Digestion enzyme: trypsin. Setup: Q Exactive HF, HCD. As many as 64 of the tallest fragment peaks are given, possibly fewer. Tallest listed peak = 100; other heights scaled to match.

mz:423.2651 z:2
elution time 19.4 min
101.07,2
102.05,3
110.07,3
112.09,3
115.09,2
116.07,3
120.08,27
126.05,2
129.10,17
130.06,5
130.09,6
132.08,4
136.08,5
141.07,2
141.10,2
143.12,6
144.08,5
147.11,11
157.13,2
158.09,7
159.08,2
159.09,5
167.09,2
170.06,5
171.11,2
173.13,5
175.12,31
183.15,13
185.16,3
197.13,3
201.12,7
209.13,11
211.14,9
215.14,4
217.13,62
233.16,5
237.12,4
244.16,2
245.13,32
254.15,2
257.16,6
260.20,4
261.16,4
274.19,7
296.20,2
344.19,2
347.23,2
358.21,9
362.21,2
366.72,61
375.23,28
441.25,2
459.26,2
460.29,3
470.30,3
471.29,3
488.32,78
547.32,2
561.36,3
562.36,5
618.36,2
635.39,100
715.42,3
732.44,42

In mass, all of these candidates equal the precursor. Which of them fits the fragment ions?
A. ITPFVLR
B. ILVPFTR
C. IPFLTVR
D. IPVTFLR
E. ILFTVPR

The peptide is IPFLTVR (C).

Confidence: near certain
Fragment annotation: 112.09 (imm. R-NH3), 120.08 (imm. F), 158.09 (y1-NH3), 173.13 (internal-TV-CO), 175.12 (y1), 183.15 (a2), 197.13 (internal-LT-H2O), 201.12 (internal-TV), 211.14 (b2), 215.14 (internal-LT), 217.13 (internal-PF-CO), 233.16 (internal-FL-CO), 245.13 (internal-PF), 257.16 (y2-NH3), 261.16 (internal-FL), 274.19 (y2), 344.19 (internal-FLT-H2O), 358.21 (b3), 362.21 (internal-FLT), 366.72 (y6^2+), 375.23 (y3), 459.26 (internal-PFLT), 470.30 (y4-H2O), 471.29 (b4), 488.32 (y4), 618.36 (y5-NH3), 635.39 (y5), 732.44 (y6)